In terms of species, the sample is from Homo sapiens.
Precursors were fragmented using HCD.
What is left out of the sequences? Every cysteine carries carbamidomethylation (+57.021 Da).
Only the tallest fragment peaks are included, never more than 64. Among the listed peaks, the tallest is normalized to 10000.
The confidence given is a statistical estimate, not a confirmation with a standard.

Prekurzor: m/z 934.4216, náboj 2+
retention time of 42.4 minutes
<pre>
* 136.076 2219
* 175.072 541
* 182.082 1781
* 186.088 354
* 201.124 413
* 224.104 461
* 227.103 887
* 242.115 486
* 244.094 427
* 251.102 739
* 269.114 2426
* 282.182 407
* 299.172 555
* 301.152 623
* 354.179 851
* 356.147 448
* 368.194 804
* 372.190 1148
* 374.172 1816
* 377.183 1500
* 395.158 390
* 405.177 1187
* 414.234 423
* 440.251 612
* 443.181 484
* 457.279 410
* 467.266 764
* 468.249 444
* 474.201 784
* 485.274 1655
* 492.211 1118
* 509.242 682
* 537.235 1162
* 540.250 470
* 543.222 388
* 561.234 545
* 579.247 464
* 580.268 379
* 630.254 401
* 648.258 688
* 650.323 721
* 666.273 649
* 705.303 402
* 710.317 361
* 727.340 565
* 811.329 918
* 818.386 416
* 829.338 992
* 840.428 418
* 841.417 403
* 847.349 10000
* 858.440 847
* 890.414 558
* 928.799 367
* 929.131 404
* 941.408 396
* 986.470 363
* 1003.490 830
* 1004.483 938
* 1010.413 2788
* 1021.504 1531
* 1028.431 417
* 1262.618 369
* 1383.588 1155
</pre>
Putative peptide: LSVNAPEFYPSGYSSSY (confidence 0.99)
Molecular formula: C86H118N18O29
Calculated mass: 1866.8312 Da
Mass error: -1.4 ppm
Matched intensity: 74%
Bonds covered: 10 of 16
Protein match: Polyadenylate-binding protein-interacting protein 1 (PAIP1, Q9H074)
Residues: 128-144
Organism: Homo sapiens
Precursor neutral mass: 1866.829 Da
Residues whose order the peaks leave open: L1-S2, V3-N4, P6-F8, P10-G12
Marked peaks:
- y8, 847.349
- y9, 1010.413
- y2, 269.114
- immonium Y, 136.076
- int. PEF, 374.172
- y1, 182.082
- b5, 485.274
- b9, 1021.504
- int. YPSG, 405.177
- int. PEFY, 537.235
- y12, 1383.588
- int. SVNA, 372.190
- int. PSGYS, 492.211
- y8-H2O, 829.338
- b9-NH3, 1004.483
- int. PE, 227.103
- b8, 858.440
- b9-H2O, 1003.490
- b5-H2O, 467.266
- y2-H2O, 251.102
- int. SVN, 301.152
- int. SS, 175.072
- int. PSG, 242.115
- y4, 443.181
- int. PSGYSS, 579.247
- int. PSG-H2O, 224.104
- y3, 356.147
- b5-NH3, 468.249
- b4, 414.234
- b8-H2O, 840.428
- b2, 201.124
- a5, 457.279
- b3-H2O, 282.182
- b8-NH3, 841.417
- int. SGYS, 395.158
- b12, 1262.618
- int. NA, 186.088